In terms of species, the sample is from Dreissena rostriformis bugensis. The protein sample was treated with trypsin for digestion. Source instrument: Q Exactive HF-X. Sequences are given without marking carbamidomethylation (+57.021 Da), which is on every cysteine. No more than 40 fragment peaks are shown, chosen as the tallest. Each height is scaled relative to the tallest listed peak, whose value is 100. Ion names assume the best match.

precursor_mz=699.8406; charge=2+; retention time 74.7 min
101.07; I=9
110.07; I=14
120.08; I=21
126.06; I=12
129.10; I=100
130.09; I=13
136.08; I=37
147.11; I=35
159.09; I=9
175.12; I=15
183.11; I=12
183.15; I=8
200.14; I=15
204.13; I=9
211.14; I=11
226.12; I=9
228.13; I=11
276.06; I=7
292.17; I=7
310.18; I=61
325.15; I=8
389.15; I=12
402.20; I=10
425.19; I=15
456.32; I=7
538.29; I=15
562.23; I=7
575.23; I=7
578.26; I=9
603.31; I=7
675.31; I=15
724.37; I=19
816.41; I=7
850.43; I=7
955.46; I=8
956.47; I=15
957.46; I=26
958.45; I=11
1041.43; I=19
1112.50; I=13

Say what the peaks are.
129.10 -> y1-18 | 130.09 -> y1-17 | 136.08 -> imm(Y) | 147.11 -> y1 | 159.09 -> imm(W) | 276.06 -> DC internal | 292.17 -> y2-18 | 310.18 -> y2 | 389.15 -> DCI internal | 402.20 -> b4 | 538.29 -> y4 | 562.23 -> b5 | 575.23 -> DCIW internal | 578.26 -> WIDY internal | 675.31 -> b6 | 724.37 -> y5 | 956.47 -> b8-18 | 957.46 -> b8-17 | 1112.50 -> y8

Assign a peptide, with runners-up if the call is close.
GTKDCIWIDYK (firm)

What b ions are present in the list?
b4, b5 and b6.

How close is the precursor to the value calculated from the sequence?
Calculated m/z: 699.8397; error: +1.2 ppm.

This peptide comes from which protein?
Pyruvate kinase (DPMN_181123, A0A9D4I507, Dreissena polymorpha), residues 204 to 214.

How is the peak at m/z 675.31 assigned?
Peak at m/z 675.31, assigned b6: the first 6 residues (GTKDCI), charge 1+.